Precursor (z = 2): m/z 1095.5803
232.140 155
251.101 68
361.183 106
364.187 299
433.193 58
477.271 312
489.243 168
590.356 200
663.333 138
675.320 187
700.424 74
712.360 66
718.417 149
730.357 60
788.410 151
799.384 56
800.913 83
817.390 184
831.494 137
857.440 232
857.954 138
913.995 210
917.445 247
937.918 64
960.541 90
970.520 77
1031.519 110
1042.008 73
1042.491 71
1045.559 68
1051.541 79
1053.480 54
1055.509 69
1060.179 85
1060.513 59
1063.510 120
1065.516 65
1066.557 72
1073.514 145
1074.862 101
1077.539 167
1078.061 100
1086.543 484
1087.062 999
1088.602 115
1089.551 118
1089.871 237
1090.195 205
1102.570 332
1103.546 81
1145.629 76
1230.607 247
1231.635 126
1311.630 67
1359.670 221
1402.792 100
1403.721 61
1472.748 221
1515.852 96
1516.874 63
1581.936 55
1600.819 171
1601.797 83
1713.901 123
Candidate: SYIILQLEQGKELWQEGR (prob. 99%)
Elemental formula: C99H156N26O30 | Bond coverage: 15 of 17 | Observed mass: 2189.146 Da
Assigned peaks: [(232.14, "y2"), (251.10, "b2"), (361.18, "y3"), (364.19, "b3"), (477.27, "b4"), (489.24, "y4"), (590.36, "b5"), (675.32, "y5"), (718.42, "b6"), (788.41, "y6"), (800.91, "y13++"), (831.49, "b7"), (857.44, "y14++"), (914.00, "y15++"), (917.45, "y7"), (960.54, "b8"), (970.52, "y16++"), (1045.56, "y8"), (1087.06, "p-NH3++"), (1088.60, "b9"), (1102.57, "y9"), (1145.63, "b10"), (1230.61, "y10"), (1359.67, "y11"), (1472.75, "y12"), (1515.85, "b13"), (1600.82, "y13"), (1713.90, "y14")]

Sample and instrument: Sample details: run type: standard. Fragmentation: HCD. No biological sample was used; the peptides were synthesised.